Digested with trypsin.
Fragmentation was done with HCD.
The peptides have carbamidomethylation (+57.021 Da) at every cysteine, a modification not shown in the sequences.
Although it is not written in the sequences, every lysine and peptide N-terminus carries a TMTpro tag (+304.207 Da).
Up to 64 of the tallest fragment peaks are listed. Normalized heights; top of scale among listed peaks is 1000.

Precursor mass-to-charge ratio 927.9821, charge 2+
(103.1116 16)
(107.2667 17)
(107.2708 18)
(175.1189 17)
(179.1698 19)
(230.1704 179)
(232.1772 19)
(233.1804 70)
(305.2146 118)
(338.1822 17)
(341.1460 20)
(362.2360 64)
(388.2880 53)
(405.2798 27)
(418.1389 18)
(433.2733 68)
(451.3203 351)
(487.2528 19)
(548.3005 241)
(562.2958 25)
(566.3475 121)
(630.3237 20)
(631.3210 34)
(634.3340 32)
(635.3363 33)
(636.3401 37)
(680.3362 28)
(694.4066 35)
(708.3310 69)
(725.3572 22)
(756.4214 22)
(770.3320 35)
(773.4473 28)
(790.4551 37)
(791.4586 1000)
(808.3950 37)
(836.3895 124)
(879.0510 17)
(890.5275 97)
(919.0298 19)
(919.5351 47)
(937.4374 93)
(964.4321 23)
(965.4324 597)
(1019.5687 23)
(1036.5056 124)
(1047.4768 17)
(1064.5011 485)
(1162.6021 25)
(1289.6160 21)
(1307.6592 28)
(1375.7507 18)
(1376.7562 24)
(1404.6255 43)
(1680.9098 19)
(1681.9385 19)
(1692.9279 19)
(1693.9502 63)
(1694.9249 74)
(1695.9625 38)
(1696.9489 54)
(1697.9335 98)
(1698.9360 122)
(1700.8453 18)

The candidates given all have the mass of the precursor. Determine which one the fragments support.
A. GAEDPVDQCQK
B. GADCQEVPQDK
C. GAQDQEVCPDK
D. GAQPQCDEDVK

B, that is, GADCQEVPQDK.

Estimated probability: 0.99
Peak identities:
intact tag 305.2146
int(PQD) 341.1460
b1 362.2360
a2 405.2798
int(CQE) 418.1389
b2 433.2733
y1 451.3203
b3 548.3005
y2 566.3475
a4 680.3362
y3 694.4066
b4 708.3310
y4-H2O 773.4473
y4 791.4586
a5 808.3950
b5 836.3895
y5 890.5275
a6 937.4374
b6 965.4324
y6 1019.5687
a7 1036.5056
b7-NH3 1047.4768
b7 1064.5011
b9 1289.6160
y8 1307.6592